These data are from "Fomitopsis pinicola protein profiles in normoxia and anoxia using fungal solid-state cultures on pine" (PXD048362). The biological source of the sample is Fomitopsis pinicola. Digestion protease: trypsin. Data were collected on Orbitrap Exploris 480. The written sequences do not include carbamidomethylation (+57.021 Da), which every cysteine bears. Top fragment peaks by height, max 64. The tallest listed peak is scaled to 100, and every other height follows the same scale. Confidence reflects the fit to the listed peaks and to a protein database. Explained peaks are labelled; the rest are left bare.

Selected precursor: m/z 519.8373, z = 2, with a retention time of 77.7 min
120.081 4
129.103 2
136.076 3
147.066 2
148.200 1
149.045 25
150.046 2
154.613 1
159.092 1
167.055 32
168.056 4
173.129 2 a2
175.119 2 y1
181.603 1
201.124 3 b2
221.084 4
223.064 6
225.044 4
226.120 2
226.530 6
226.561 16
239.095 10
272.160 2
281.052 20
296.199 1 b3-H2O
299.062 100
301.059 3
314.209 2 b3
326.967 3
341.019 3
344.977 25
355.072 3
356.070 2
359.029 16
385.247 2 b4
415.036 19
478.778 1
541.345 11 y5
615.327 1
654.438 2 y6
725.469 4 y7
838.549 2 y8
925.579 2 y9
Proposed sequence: ISLAIPGLVR (prob. 90%)
Monoisotopic mass: 1037.6597 Da
Intensity explained: 9%
Stretches of unproven order: P6-V9